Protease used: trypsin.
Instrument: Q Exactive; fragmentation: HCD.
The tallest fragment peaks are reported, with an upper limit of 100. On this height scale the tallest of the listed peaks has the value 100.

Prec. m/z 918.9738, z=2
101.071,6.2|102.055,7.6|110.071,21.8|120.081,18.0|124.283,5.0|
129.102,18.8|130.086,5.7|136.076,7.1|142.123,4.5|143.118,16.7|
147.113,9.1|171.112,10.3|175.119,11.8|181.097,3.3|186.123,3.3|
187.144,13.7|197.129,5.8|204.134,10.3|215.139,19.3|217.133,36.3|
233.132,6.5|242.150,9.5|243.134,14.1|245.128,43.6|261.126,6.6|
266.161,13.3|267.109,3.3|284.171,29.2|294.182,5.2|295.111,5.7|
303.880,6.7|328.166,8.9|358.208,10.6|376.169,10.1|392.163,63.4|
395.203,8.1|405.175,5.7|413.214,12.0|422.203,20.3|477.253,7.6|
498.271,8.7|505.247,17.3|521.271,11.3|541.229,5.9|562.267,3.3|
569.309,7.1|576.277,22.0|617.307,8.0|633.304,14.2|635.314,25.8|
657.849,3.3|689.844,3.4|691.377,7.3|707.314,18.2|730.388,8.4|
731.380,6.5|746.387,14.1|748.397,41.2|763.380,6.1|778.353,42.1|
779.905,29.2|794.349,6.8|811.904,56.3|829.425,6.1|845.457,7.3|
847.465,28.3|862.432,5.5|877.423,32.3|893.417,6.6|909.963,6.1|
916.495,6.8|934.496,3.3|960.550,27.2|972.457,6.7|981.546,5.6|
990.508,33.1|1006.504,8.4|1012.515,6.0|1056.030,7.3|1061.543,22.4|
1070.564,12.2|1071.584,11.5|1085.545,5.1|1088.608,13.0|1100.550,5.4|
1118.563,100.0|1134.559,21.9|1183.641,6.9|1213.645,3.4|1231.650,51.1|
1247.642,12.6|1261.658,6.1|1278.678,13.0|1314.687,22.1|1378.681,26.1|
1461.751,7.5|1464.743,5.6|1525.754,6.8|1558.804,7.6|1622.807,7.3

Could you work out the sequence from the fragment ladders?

Neutral mass 1835.933 Da (precursor m/z 918.9738, 2+).

y series, read from the C-terminus, starting from water plus a proton (19.018):
y1 147.113: +128.095 = K
y2 284.171: +137.058 = H
y3 413.214: +129.043 = E
y4 576.277: +163.063 = Y
y5 707.314: +131.037 = M
y6 778.353: +71.039 = A
y7 877.423: +99.070 = V
y8 990.508: +113.085 = L/I
y9 1061.543: +71.035 = A
y10 1118.563: +57.020 = G
y11 1231.650: +113.087 = L/I
y12 1378.681: +147.031 = M(+15.99)
y13 1525.754: +147.073 = F
y14 1622.807: +97.053 = P
MH+ - last y ion: 214.13 = perhaps L/I + T (order unknown)

b ladder from the N-terminus, baseline proton = 1.007:
b2 215.139: +214.132 = perhaps L/I + T (order unknown)
b? 1261.658: +1046.519 = a gap (residues unknown)

These singly charged ions give only part of the sequence: [214.132]PFM(ox)LGALVAMYEHK. Each L may be isoleucine.

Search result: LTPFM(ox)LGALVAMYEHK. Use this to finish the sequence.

214.132 Da is LT, whose residues add up to 214.132.
Peptide mass: 1835.931 Da (calculated).

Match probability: 99%
Assignments: 102.06 (imm(E)), 110.07 (imm(H)), 120.08 (imm(F)), 129.10 (y1-H2O), 130.09 (y1-NH3), 136.08 (imm(Y)), 143.12 (LG-CO internal), 147.11 (y1), 171.11 (LG internal), 187.14 (a2), 197.13 (b2-H2O), 215.14 (b2), 217.13 (PF-CO internal), 233.13 (M(ox)L-CO internal), 242.15 (LGA internal), 245.13 (PF internal), 261.13 (M(ox)L internal), 266.16 (y2-H2O), 267.11 (EH internal), 284.17 (y2), 294.18 (b3-H2O), 295.11 (FM(ox) internal), 392.16 (PFM(ox) internal), 395.20 (y3-H2O), 413.21 (y3), 505.25 (PFM(ox)L internal), 562.27 (PFM(ox)LG internal), 576.28 (y4), 633.30 (PFM(ox)LGA internal), 657.85 (y12-CH4SO++), 689.84 (y12++), 707.31 (y5), 731.38 (y13-CH4SO++), 763.38 (y13++), 778.35 (y6), 779.91 (y14-CH4SO++), 811.90 (y14++), 829.43 (b8-H2O), 862.43 (y15++), 877.42 (y7), 909.96 (prec-H2O++), 990.51 (y8), 1061.54 (y9), 1100.55 (y10-H2O), 1118.56 (y10), 1213.65 (y11-H2O), 1231.65 (y11), 1261.66 (b12), 1314.69 (y12-CH4SO), 1378.68 (y12), 1461.75 (y13-CH4SO), 1525.75 (y13), 1558.80 (y14-CH4SO), 1622.81 (y14)